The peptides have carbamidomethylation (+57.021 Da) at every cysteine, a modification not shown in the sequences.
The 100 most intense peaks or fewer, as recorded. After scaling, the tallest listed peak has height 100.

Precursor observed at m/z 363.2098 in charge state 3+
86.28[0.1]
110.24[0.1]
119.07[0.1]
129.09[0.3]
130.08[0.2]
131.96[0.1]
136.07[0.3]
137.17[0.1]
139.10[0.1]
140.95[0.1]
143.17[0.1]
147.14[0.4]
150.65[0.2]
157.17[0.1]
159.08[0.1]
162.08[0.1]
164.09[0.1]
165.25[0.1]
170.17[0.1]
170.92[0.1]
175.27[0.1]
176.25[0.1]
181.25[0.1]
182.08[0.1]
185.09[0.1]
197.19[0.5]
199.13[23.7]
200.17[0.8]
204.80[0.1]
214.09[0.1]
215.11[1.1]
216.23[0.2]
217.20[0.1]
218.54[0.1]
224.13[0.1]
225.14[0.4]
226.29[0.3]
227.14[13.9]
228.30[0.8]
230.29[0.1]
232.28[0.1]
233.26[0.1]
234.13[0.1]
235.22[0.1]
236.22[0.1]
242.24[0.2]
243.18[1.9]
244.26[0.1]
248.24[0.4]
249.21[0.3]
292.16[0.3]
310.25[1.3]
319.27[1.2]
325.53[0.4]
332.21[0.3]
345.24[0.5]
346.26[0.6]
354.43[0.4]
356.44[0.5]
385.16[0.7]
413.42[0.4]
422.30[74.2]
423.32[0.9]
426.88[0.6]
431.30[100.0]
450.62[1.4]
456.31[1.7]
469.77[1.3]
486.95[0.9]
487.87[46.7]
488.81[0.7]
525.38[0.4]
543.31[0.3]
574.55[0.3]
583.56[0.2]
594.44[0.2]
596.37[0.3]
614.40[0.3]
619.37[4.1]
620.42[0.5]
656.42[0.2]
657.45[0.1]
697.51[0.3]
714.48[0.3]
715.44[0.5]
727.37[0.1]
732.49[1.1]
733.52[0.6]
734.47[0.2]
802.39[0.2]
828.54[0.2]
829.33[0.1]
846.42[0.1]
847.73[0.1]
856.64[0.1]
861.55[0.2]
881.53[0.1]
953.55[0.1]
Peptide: IIEIYHATK
Conf.: 99%
Mods: none; Mass error: +0.2 ppm; Intensity explained: 90%; Backbone bonds with an ion: 3 of 8; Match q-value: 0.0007; Species: Staphylococcus aureus; Order not shown by the fragments: E3-I4, Y5-K9
Peaks accounted for:
* 199.13 = a2
* 227.14 = b2
* 422.30 = y7-H2O++
* 431.30 = y7++
* 487.87 = y8++
* 619.37 = y5
* 620.42 = y5 isotope

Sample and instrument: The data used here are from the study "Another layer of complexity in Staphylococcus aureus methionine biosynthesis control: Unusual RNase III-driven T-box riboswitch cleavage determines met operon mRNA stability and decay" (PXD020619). Sample from Staphylococcus aureus subsp. aureus str. Newman. Recorded for this sample: strain: Newman; material: cells; medium: chemically defined medium without methionine; treatment: methionine addition after methionine deprivation; dose: 10 mM methionine. The protease here was trypsin. Fragments were measured at unit resolution, so match them within 0.5 m/z.